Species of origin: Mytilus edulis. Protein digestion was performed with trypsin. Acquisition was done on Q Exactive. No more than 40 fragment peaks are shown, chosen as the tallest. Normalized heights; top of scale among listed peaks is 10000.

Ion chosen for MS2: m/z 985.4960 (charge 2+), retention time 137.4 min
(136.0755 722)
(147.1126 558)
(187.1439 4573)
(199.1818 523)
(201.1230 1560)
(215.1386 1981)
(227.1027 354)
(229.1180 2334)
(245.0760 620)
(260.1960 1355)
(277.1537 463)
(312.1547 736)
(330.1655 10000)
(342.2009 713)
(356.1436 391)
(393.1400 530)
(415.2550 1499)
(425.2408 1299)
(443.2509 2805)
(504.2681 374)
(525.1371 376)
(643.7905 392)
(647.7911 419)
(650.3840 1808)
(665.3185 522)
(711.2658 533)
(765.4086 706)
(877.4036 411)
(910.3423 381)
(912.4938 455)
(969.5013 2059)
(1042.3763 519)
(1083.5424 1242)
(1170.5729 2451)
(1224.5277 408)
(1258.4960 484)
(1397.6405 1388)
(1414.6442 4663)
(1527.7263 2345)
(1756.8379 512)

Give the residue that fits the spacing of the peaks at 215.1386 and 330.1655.
The gap equals 115.0269 and corresponds to aspartate (D), which has a residue mass of 115.0269.

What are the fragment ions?
m/z 147.1126: y1 +K
m/z 260.1960: y2 +L
m/z 650.3840: y5 +NYI
m/z 765.4086: y6 +D
m/z 969.5013: y8 +GF
m/z 1083.5424: y9 +N
m/z 1170.5729: y10 +S
m/z 1414.6442: y12 +DE
m/z 1527.7263: y13 +I
m/z 215.1386: b2 +TL
m/z 330.1655: b3 +D
m/z 443.2509: b4 +L
m/z 312.1547: b3-H2O
m/z 425.2408: b4-H2O
m/z 187.1439: a2
m/z 415.2550: a4
m/z 201.1230: int LD-CO
m/z 229.1180: int LD
m/z 245.0760: int DE
m/z 277.1537: int YI
m/z 342.2009: int LDL
m/z 393.1400: int DNY
m/z 136.0755: immonium Y

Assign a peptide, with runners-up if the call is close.
#1 TLDLIDESNGFDNYILK: high, 99%

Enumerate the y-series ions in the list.
y1, y2, y5, y6, y8, y9, y10, y12 and y13.

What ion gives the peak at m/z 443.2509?
Assignment for m/z 443.2509: b4, i.e. the first 4 residues (TLDL), charge 1+.

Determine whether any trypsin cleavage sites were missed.
Zero missed sites.

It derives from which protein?
Large ribosomal subunit protein bL28m (MEDL_50776, A0A8S3TXT4), residues 163 to 179.